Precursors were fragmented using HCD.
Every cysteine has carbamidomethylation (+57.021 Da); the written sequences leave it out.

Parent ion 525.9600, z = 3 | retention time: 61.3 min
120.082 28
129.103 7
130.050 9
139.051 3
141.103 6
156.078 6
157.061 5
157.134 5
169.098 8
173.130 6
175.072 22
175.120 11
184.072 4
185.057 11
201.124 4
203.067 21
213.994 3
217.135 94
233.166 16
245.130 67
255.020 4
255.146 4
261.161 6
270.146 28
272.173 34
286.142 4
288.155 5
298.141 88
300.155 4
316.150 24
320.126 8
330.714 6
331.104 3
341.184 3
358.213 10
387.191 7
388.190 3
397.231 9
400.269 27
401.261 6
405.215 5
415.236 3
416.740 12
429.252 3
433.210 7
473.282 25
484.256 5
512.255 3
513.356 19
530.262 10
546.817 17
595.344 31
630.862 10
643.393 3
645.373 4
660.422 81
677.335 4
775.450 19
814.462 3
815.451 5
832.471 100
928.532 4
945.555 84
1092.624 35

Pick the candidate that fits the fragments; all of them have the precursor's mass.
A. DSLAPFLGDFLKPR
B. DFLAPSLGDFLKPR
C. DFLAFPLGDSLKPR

Choice A, DSLAPFLGDFLKPR. The b and y ions that match come to 18 for A, 11 for B and 5 for C.

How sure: 99%
Interpreted peaks: 120.082 immonium F, 141.103 AP-CO internal, 169.098 AP internal, 173.130 SL-CO internal, 175.072 a2, 175.120 y1, 185.057 b2-H2O, 201.124 SL internal, 203.067 b2, 217.135 PF-CO internal, 233.166 FL-CO internal, 245.130 PF internal, 255.146 y2-NH3, 261.161 FL internal, 272.173 y2, 286.142 LGD internal, 288.155 a3, 298.141 b3-H2O, 316.150 b3, 320.126 GDF internal, 330.714 y5^2+, 358.213 PFL internal, 387.191 b4, 400.269 y3, 415.236 PFLG internal, 416.740 y7^2+, 429.252 LAPF internal, 433.210 FLGD internal, 473.282 y8^2+, 513.356 y4, 530.262 PFLGD internal, 546.817 y9^2+, 595.344 y10^2+, 630.862 y11^2+, 643.393 y5-NH3, 660.422 y5, 677.335 PFLGDF internal, 775.450 y6, 814.462 y7-H2O, 815.451 y7-NH3, 832.471 y7, 928.532 y8-NH3, 945.555 y8, 1092.624 y9